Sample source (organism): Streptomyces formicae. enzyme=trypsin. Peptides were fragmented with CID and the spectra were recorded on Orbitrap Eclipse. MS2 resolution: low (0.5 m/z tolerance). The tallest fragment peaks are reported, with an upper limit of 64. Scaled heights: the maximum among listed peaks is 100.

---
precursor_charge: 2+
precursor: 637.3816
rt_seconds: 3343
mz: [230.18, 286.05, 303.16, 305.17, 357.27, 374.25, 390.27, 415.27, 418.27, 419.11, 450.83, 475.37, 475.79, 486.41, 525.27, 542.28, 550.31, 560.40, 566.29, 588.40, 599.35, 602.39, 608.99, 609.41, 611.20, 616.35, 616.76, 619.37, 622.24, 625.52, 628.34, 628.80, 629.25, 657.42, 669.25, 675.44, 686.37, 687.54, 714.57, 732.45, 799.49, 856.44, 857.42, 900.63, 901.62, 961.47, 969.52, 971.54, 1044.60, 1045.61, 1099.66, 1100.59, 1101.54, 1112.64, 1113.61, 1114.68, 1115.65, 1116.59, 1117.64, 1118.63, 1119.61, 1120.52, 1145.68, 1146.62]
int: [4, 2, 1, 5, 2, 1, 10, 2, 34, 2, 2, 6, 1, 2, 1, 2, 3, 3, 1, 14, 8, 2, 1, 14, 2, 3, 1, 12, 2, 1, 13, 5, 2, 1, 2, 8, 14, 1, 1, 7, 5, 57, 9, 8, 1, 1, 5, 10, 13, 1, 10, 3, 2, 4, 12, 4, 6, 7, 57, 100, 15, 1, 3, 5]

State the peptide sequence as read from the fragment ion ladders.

Precursor (2+) at m/z 637.3816: neutral mass 1272.749 Da.

Take water plus a proton (19.018) as the start and read the y series from the C-terminus:
y2 303.16: +284.14 = a gap that may be F + H, or H + M(+15.99), or Q + R (this step gives no order)
y3 374.25: +71.09 = A
y(n) 599.35: +225.10 = a gap that may be P + Q (this step gives no order)
y(n) 686.37: +87.02 = S
y(n) 799.49: +113.12 = L/I
y(n) 856.44: +56.95 = G
Final y -> MH+: 417.32 = L/I with the terminal +304.21

Here is the b series, read from the N-terminus and starting from a proton (1.007):
b1 418.27: +417.26 = L/I with the terminal +304.21
b2 475.37: +57.10 = G
b3 588.40: +113.03 = L/I
b4 675.44: +87.04 = S
b5 732.45: +57.01 = G
b7 900.63: +168.18 = a gap that may be A + P (this step gives no order)
b8 971.54: +70.91 = A
b9 1099.66: +128.12 = Q
From the last b ion to the whole peptide (MH+ - H2O): 156.09 = R

Together the steps give [TMTpro]-LGLSG[gap 168.18]AQR, with each open stretch written as its mass. Mass does not tell L from I, so L stands for either.

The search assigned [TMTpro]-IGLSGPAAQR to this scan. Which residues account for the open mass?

PA weighs 168.090, for the gap of 168.18.
The peptide's calculated mass is 1272.747 Da.

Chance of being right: 0.99
Assigned peaks: 303.16 (y2+) | 374.25 (y3+) | 390.27 (a1+) | 418.27 (b1+) | 419.11 (b1+ 13C) | 475.37 (b2+) | 560.40 (a3+) | 588.40 (b3+) | 599.35 (y6+) | 628.34 (prec-H2O++) | 675.44 (b4+) | 686.37 (y7+) | 687.54 (y7+ 13C) | 732.45 (b5+) | 799.49 (y8+) | 856.44 (y9+) | 857.42 (y9+ 13C) | 900.63 (b7+) | 901.62 (b7+ 13C) | 971.54 (b8+) | 1099.66 (b9+) | 1100.59 (b9+ 13C)